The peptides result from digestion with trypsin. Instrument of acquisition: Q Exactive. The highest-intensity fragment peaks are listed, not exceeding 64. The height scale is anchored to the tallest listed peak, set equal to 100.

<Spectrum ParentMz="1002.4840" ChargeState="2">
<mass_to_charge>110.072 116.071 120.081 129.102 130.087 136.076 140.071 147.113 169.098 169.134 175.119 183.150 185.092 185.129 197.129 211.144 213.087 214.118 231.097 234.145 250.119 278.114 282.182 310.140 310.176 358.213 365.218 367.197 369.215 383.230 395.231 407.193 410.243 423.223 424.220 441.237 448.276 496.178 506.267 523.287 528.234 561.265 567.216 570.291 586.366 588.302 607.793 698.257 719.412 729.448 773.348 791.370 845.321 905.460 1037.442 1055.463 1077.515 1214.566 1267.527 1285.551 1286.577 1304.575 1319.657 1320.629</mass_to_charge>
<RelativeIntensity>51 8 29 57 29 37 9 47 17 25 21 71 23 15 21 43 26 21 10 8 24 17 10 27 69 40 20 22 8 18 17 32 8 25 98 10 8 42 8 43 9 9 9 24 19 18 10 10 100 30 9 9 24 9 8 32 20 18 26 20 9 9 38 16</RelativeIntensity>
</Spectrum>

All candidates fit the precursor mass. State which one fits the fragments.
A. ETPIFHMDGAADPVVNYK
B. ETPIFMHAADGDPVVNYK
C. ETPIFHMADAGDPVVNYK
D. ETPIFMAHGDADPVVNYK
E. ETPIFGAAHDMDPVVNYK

Answer: D (ETPIFMAHGDADPVVNYK). b and y ions that find a matching peak: 10 for A, 10 for B, 10 for C, 13 for D and 9 for E.

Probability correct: 99%
Peak identities: {"y1": 147.11, "y2": 310.18, "y3": 424.22, "y4": 523.29, "y6": 719.41, "y8": 905.46, "y10": 1077.52, "y11": 1214.57, "y11²⁺": 607.79, "b2": 231.10, "b4": 441.24, "b5": 588.30, "b12": 1285.55, "y1-H2O": 129.10, "y1-NH3": 130.09, "y3-NH3": 407.19, "y4-NH3": 506.27, "b2-H2O": 213.09, "b3-H2O": 310.14, "b4-H2O": 423.22, "b5-H2O": 570.29, "b12-H2O": 1267.53, "int PV-CO": 169.13, "int PI-CO": 183.15, "int PV": 197.13, "int PI": 211.14, "int VN": 214.12, "int NY-CO": 250.12, "int NY": 278.11, "int PIF": 358.21, "imm. H": 110.07, "imm. F": 120.08, "imm. Y": 136.08}